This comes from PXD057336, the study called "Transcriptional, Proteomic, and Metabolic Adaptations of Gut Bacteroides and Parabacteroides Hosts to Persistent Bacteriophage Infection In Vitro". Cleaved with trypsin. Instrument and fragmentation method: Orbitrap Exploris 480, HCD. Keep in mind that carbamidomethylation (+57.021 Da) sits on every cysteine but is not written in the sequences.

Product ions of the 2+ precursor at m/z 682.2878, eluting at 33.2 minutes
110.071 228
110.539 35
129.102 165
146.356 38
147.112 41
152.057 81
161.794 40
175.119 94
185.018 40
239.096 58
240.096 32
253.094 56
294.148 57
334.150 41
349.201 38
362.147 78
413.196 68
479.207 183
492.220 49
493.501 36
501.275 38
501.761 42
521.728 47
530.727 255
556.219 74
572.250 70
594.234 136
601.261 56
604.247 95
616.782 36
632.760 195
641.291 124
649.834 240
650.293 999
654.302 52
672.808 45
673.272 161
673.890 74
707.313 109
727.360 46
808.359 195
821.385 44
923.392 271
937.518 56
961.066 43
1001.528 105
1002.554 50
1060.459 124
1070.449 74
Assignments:
- y_1, 175.119
- y_4, 479.207
- y_5, 594.234
- y_6, 707.313
- y_7, 808.359
- y_8, 923.392
- y_9, 1060.459
- y_9++, 530.727
- y_10++, 604.247
- y_11++, 632.760
- b_5, 556.219
- y_9-H2O++, 521.728
- y_10-CH4SO++, 572.250
- b_5-CH4SO, 492.220
- b_8-CH4SO, 821.385
- a_2, 129.102
- precursor-CH4SO++, 650.293
- precursor-H2O++, 673.272
- int(HD), 253.094
- H immonium, 110.071
Best hit: VGM[Oxidation]HDTIDGCSR [0.99]
PTMs: oxidation on M3 | Chemical formula: C52H86N18O21S2 | Precursor mass error: -3.4 ppm | Explained intensity: 67% | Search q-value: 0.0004 | Neutral mass: 1362.561 Da